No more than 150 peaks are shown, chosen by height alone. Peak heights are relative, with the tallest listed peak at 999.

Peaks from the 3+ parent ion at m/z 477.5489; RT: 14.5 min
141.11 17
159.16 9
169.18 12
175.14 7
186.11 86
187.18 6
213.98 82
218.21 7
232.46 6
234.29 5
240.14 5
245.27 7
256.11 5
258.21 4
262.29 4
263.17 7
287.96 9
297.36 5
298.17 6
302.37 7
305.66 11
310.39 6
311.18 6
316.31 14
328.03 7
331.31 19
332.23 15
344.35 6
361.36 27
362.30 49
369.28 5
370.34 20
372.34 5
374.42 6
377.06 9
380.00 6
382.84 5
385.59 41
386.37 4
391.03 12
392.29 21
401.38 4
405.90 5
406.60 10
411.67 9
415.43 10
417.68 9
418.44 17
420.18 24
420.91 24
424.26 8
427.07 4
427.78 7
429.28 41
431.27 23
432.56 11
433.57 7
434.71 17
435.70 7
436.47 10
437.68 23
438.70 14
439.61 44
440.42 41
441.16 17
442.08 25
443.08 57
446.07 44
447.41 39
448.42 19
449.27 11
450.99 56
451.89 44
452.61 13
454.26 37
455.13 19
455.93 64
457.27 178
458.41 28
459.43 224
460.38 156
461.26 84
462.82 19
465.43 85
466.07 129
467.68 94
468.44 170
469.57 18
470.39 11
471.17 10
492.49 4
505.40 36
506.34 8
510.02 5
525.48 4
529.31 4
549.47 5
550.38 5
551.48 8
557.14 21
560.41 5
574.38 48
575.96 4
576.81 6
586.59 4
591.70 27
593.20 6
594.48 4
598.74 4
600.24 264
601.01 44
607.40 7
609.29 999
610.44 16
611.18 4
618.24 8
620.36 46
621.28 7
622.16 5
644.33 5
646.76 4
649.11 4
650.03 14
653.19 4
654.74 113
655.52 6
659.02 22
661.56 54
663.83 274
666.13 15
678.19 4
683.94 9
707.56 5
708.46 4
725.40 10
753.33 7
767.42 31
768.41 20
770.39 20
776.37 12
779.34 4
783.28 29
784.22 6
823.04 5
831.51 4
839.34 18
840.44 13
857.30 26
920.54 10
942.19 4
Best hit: NVC(+57.02)HGSDSVE(+14.02)NAK
Probability: 0.80
Precursor neutral mass: 1429.625 Da
Fragment ions: 186.11 is a(2); 213.98 is b(2); 429.28 is b(8)++; 457.27 is y(4)-H2O; 458.41 is y(4)-H2O isotope; 574.38 is y(5); 600.24 is y(11)-H2O++; 609.29 is y(11)++; 659.02 is y(12)++; 661.56 is y(6); 770.39 is b(7); 857.30 is b(8)

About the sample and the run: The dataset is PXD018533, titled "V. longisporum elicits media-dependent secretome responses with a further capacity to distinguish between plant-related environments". Sample source (organism): Verticillium longisporum. Sample conditions: strain: Vl43; material: culture supernatant (exoproteome); medium: simulated xylem medium; time: 4 days in test medium after 4 days pre-culture. Proteolysis was carried out with trypsin. Instrument and fragmentation method: LTQ Orbitrap Velos, CID. Expect fragment mass errors of up to 0.5 m/z.